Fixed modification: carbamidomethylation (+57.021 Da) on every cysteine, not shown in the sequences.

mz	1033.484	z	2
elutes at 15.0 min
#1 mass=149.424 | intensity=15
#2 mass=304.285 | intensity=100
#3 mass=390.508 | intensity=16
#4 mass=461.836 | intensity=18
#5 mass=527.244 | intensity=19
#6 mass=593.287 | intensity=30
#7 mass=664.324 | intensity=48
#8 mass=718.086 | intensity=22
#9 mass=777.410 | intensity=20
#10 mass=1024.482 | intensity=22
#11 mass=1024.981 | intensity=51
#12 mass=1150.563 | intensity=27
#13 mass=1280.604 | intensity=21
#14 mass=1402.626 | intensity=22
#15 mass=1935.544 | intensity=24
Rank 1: KGETQNEESNATLANSSTGK [60%]
Observed mass: 2064.953 Da
Peak assignments:
y(6): 593.287
y(7): 664.324
y(8): 777.410
y(12): 1150.563
b(13): 1402.626
b(5)-17: 527.244
precursor-18^2: 1024.482
precursor-17^2: 1024.981

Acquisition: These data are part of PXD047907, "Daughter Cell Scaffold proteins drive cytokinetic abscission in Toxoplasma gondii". Sample organism: Toxoplasma gondii GT1. The study characterises Daughter Cell Scaffold proteins (DCS1, DCS2, PP2A-B2/DCS3) needed for cytokinetic abscission in Toxoplasma gondii tachyzoites. HA-tagged auxin-degradable strains and the parental Tir1 strain were used in anti-HA co-immunoprecipitations, with input and bound fractions analysed by mass spectrometry to find interacting partners. Recorded for this sample: material: tachyzoites. Proteins were cut into peptides with trypsin. The instrument was Q Exactive.